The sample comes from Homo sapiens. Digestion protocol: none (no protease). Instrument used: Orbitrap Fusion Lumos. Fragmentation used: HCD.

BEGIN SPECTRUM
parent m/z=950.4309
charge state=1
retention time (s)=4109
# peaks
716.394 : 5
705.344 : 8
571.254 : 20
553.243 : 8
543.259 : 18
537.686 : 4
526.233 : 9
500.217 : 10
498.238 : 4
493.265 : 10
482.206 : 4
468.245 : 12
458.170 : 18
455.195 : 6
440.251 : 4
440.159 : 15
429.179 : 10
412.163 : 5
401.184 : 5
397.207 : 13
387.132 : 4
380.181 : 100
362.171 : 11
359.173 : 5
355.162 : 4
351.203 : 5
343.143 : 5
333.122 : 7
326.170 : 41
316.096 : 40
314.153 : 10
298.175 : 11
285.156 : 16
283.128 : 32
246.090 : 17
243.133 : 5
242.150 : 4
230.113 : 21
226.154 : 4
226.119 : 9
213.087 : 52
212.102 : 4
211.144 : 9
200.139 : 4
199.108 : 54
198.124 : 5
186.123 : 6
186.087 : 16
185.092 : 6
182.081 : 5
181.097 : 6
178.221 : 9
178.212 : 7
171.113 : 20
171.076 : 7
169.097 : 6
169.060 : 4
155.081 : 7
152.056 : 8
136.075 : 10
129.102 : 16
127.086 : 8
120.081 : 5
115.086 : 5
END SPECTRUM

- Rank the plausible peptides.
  {"AACPDLPTY": "secure, 99%"}

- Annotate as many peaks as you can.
  115.086: a2
136.075: immonium Y
182.081: y1
246.090: b3
283.128: y2
316.096: internal-CPD
326.170: internal-PDL
343.143: b4
362.171: y3-18
380.181: y3
387.132: internal-ACPD
429.179: internal-CPDL
440.159: b5-18
458.170: b5
493.265: y4
543.259: a6
553.243: b6-18
571.254: b6
705.344: y6